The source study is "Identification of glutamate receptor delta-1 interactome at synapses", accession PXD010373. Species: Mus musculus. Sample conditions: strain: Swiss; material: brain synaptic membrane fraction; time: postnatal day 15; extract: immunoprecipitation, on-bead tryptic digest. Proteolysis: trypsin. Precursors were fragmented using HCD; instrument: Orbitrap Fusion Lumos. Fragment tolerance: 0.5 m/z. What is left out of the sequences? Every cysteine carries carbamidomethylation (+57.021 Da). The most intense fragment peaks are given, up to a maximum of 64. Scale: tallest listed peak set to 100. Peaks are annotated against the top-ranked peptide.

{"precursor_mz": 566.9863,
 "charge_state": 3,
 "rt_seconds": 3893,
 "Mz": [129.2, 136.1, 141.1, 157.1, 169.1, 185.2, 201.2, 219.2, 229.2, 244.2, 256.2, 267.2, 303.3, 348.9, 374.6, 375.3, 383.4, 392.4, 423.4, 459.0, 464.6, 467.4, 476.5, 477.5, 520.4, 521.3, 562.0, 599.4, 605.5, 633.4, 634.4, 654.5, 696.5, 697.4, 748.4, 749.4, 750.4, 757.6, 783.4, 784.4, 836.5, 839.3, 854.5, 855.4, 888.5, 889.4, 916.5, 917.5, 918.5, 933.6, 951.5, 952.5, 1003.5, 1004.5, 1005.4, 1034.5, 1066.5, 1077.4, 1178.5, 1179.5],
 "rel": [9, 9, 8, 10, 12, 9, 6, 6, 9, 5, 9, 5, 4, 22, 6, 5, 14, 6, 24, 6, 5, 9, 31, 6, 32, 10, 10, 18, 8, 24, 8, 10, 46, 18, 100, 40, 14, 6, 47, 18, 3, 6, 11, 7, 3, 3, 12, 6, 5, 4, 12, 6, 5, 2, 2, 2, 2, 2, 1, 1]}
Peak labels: {"599.4": "y5", "696.5": "y6 +P", "348.9": "y6++", "783.4": "y7 +S", "392.4": "y7++", "854.5": "y8 +A", "951.5": "y9 +P", "476.5": "y9++", "1066.5": "y10 +D", "520.4": "b4", "633.4": "b5 +I", "748.4": "b6 +D", "374.6": "b6++", "423.4": "b7++ +P", "916.5": "b8 +A", "459.0": "b8++", "1003.5": "b9 +S", "383.4": "y7-H2O++", "836.5": "y8-H2O", "933.6": "y9-H2O", "467.4": "y9-H2O++", "129.2": "a1 or y1-H2O", "136.1": "imm(Y)", "521.3": "b4 isotope", "634.4": "b5 isotope", "697.4": "y6 isotope", "749.4": "b6 isotope", "784.4": "y7 isotope", "855.4": "y8 isotope", "917.5": "b8 isotope", "952.5": "y9 isotope", "1004.5": "b9 isotope"}
Proposed peptide: RYSLIDPASPPELLK
How sure: near certain
Alternative assignments: none in contention
Mods: none; Calculated mass: 1697.9352 Da; Mass error: +1.1 ppm; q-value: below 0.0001; Measured neutral mass: 1697.937 Da